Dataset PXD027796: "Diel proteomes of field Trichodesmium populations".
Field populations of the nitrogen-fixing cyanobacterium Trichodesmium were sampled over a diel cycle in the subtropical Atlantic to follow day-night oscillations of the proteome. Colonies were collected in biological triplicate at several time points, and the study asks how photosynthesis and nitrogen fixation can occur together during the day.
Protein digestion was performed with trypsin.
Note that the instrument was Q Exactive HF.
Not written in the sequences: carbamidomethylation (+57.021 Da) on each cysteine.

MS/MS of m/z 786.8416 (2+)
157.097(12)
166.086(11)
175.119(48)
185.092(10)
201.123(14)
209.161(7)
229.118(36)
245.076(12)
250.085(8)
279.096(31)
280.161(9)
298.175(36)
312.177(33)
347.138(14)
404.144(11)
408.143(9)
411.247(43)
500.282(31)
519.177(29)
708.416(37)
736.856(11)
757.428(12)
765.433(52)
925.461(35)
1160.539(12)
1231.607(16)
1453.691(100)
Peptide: [Gln->pyro-Glu]-QEYDECGPSIVHR - 99%
Modified residues: cyclisation to pyroglutamate on the N-terminus
Formula: C66H97N19O24S
Intensity explained: 59%
Precursor neutral mass: 1571.669 Da
Order not shown by the fragments: Q1-Y3, P8-I10
Peak annotations: 157.097 = int(PS-CO), 175.119 = y1, 185.092 = int(PS), 201.123 = int(SI), 245.076 = int(DE), 279.096 = int(YD), 298.175 = int(PSI), 312.177 = y2, 404.144 = b3, 411.247 = y3, 519.177 = b4, 708.416 = y6, 765.433 = y7, 925.461 = y8